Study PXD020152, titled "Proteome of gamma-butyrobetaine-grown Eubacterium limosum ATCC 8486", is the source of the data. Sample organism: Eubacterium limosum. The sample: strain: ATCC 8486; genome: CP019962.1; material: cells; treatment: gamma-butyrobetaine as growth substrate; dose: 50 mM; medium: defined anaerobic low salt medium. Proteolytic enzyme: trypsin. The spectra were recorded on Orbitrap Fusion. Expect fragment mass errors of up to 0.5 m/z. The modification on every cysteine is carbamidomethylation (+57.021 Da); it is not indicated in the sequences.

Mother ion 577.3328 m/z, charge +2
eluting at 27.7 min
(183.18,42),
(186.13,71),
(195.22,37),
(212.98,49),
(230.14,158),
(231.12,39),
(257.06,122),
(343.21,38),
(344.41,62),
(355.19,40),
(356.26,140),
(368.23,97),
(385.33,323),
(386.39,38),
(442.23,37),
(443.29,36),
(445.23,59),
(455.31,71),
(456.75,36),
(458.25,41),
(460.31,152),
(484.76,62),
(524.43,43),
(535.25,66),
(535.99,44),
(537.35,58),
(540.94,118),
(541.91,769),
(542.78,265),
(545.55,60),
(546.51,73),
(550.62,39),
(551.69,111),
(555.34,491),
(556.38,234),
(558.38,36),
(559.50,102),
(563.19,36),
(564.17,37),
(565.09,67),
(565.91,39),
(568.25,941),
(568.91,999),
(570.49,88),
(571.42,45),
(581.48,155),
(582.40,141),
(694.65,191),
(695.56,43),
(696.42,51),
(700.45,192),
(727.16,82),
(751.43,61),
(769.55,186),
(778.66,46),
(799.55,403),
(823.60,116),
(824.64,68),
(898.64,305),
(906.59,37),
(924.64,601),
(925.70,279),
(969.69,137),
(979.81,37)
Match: TQTEIPVPLR
Chance of being right: 99%
Competing matches: none found
Monoisotopic mass: 1152.6503 Da
Error: +0.7 ppm
Bonds covered: 5 of 9
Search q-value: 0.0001
Measured neutral mass: 1152.651 Da
Stretches of unproven order: T1-Q2, P6-V7, P8-R10
Assigned peaks: 230.14 -> b2 | 368.23 -> y3-NH3 | 385.33 -> y3 | 386.39 -> y3 M+1 | 442.23 -> b4-H2O | 460.31 -> b4 | 555.34 -> b5-H2O | 568.25 -> precursor-H2O²⁺ | 581.48 -> y5 | 694.65 -> y6 | 695.56 -> y6 M+1 | 751.43 -> b7-H2O | 769.55 -> b7 | 823.60 -> y7 | 824.64 -> y7 M+1 | 906.59 -> y8-H2O | 924.64 -> y8 | 925.70 -> y8 M+1